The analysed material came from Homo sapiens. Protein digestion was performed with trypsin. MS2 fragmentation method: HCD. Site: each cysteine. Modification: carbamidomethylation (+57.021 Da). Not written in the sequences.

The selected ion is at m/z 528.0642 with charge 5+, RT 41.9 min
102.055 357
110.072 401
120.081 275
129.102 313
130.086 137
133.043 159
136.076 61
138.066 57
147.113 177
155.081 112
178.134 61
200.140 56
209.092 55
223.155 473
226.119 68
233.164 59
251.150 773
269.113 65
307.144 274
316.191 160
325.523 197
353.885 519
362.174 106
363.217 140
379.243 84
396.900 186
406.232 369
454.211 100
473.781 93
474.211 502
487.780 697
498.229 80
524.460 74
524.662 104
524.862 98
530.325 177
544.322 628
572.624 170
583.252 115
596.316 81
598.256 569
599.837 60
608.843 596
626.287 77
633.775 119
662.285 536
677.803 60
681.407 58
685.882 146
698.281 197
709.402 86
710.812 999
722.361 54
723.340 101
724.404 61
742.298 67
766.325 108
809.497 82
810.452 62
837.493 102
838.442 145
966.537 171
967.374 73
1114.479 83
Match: HLKPGDRVAIEPGAPREN[+0.9840]DEFCK, 99%
Mods: deamidation on N18 | Elemental formula: C113H178N34O37S | Calculated mass: 2635.2813 Da | Precursor mass error: +1.3 ppm | Protein: Sorbitol dehydrogenase (SORD, Q00796) | Protein positions: 85-107 | Protein's organism: Homo sapiens | Precursor neutral mass: 2635.285 Da | Stretches of unproven order: H1-L2, P4-A9, P15-N18
Peak assignments:
* 102.055 = immonium E
* 110.072 = immonium H
* 120.081 = immonium F
* 129.102 = y1-H2O
* 130.086 = y1-NH3
* 133.043 = immonium C(cam)
* 147.113 = y1
* 155.081 = int(PG)
* 223.155 = a2
* 226.119 = int(PGA)
* 251.150 = b2
* 307.144 = y2
* 325.523 = b9 3+
* 363.217 = b10 3+
* 379.243 = b3
* 406.232 = b11 3+
* 454.211 = y3
* 474.211 = y12 3+
* 487.780 = b9 2+
* 498.229 = int(PREN[+0.9840])
* 524.460 = prec-H2O 5+
* 524.662 = prec-NH3 5+
* 524.862 = prec-NH3 5+ 13C
* 544.322 = b10 2+
* 583.252 = y4
* 596.316 = int(PGDRVA)
* 598.256 = y9 2+
* 599.837 = b11-H2O 2+
* 608.843 = b11 2+
* 633.775 = y10 2+
* 662.285 = y11 2+
* 685.882 = b13 2+
* 698.281 = y5
* 710.812 = y12 2+
* 742.298 = int(PREN[+0.9840]DE)
* 766.325 = y13-H2O 2+